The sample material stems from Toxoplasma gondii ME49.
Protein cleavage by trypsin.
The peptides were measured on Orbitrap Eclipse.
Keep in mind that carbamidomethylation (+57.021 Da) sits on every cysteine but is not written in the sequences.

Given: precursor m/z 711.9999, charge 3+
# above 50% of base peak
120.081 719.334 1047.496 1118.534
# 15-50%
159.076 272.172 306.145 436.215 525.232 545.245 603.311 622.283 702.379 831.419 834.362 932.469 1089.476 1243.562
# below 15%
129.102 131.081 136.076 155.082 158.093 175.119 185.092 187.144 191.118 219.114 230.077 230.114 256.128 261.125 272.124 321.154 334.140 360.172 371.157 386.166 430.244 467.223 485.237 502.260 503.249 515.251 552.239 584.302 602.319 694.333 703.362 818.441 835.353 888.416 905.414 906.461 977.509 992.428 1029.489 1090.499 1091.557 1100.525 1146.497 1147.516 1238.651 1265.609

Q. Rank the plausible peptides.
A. SAASSVVSTTPGPSADPADSSSR
Confidence: 0.99

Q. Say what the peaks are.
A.
131.081  a(2)
158.093  y(1)-NH3
159.076  b(2)
175.119  y(1)
230.114  b(3)
256.128  int. TPG
360.172  y(7)^2
371.157  int. PSAD
386.166  b(5)-H2O
436.215  y(4)
485.237  b(6)-H2O
503.249  b(6)
525.232  int. PGPSAD
545.245  y(11)^2
584.302  b(7)-H2O
602.319  b(7)
622.283  y(6)
719.334  y(7)
834.362  y(8)
905.414  y(9)
992.428  y(10)
1089.476  y(11)
1146.497  y(12)
1243.562  y(13)
Likely co-fragmented peptide: SAFADTEVTTEPR/2 at m/z 712.34, with y(2) 272.172, b(3) 306.145, y(4) 502.260, y(5) 603.311, y(6) 702.379, y(7) 831.419, y(8) 932.469, y(9) 1047.496, y(10) 1118.534, y(11) 1265.609